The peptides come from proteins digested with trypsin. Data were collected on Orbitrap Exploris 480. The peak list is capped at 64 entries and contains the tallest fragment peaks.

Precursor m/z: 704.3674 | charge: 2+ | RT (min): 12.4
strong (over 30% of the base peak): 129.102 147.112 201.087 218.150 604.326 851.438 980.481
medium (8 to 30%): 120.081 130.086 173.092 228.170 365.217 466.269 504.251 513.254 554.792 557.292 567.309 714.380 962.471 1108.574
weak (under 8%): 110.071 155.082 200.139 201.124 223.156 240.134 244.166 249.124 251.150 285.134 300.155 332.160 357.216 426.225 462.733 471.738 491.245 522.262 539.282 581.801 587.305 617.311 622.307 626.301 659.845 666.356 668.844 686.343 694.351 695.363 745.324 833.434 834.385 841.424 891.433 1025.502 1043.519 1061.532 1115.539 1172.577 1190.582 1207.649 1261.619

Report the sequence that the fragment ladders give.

The precursor, m/z 704.3674 with charge state 2+, has neutral mass 1406.720 Da.

y ladder from the C-terminus, baseline water + proton = 19.018:
y1 147.112: +128.094 = K
y2 218.150: +71.038 = A
y3 365.217: +147.067 = F
y4 466.269: +101.052 = T
y5 567.309: +101.040 = T
y6 714.380: +147.071 = F
y7 851.438: +137.058 = H
y8 980.481: +129.043 = E
y9 1108.574: +128.093 = K
y10 1207.649: +99.075 = V
From the final y ion to the whole peptide (MH+): 200.08 = a gap that fits A + E (order open)

b ladder, read from the N-terminal end, beginning with a proton (1.007):
b2 201.087: +200.080 = a gap that fits A + E (order open)
b3 300.155: +99.068 = V
b5 557.292: +257.137 = a gap that fits E + K, or R + T (order open)
b6 694.351: +137.059 = H
b7 841.424: +147.073 = F
b9 1043.519: +202.095 = a gap that fits A + M, or T + T (order open)
b10 1190.582: +147.063 = F
b11 1261.619: +71.037 = A
From the final b ion to the whole peptide (MH+ minus water): 128.10 = K

Combined: (200.080 Da)VKEHFTTFAK. These steps give only the mass of each gap.

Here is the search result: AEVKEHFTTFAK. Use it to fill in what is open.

- AE: calculated 200.080, observed 200.080
Its calculated mass is 1406.719 Da, and the precursor gives 1406.720.

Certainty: very strong, 99%
Fragment matches: 147.11 y1; 218.15 y2; 365.22 y3; 466.27 y4; 567.31 y5; 714.38 y6; 851.44 y7; 426.23 y7²⁺; 980.48 y8; 1108.57 y9; 554.79 y9²⁺; 1207.65 y10; 604.33 y10²⁺; 668.84 y11²⁺; 201.09 b2; 300.16 b3; 557.29 b5; 694.35 b6; 841.42 b7; 471.74 b8²⁺; 1043.52 b9; 522.26 b9²⁺; 1190.58 b10; 1261.62 b11; 129.10 y1-H2O; 130.09 y1-NH3; 200.14 y2-H2O; 201.12 y2-NH3; 833.43 y7-H2O; 962.47 y8-H2O; 659.85 y11-H2O²⁺; 539.28 b5-H2O; 462.73 b8-H2O²⁺; 1025.50 b9-H2O; 513.25 b9-H2O²⁺; 1172.58 b10-H2O; 622.31 b11-H2O²⁺; 173.09 a2; 666.36 a6; 695.36 p-H2O²⁺; 228.17 int(VK); 249.12 int(FT); 285.13 int(HF); 357.22 int(EVK); 110.07 imm H; 120.08 imm F